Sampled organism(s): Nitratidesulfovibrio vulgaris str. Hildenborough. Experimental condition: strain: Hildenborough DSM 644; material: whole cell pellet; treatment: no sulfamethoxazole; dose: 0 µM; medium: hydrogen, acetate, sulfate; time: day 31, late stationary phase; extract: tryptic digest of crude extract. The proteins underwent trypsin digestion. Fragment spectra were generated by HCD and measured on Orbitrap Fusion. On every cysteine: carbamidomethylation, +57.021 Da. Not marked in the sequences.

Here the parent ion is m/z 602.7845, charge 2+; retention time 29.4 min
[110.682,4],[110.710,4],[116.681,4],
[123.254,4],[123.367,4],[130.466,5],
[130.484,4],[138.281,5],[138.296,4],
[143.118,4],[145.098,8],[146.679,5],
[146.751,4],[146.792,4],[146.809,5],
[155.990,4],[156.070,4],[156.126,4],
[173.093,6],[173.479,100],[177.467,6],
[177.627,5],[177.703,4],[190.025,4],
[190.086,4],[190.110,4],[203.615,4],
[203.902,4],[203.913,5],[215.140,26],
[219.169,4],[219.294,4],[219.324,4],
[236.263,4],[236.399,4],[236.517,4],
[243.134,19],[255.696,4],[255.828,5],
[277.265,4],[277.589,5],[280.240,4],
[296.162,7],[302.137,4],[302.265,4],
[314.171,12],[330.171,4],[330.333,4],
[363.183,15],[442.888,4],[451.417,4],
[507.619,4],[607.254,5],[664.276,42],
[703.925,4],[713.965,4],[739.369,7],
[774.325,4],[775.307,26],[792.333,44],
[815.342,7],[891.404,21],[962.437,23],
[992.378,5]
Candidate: ELAVQGEDMGR, very high, 99%
Modified residues: none
Mass error: -0.8 ppm
Backbone bonds with an ion: 6 of 10
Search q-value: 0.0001
Protein match: Arginine N-succinyltransferase, beta subunit, putative (DVU_1592, Q72BP2)
Protein positions: 355-365
Organism: Nitratidesulfovibrio vulgaris
Stretches of unproven order: E1-L2, E7-D8, M9-R11
Peak annotations: a2 215.140, b2 243.134, b3-H2O 296.162, b3 314.171, y3 363.183, y5 607.254, y6 664.276, y7-H2O 774.325, y7-NH3 775.307, y7 792.333, y8 891.404, y9 962.437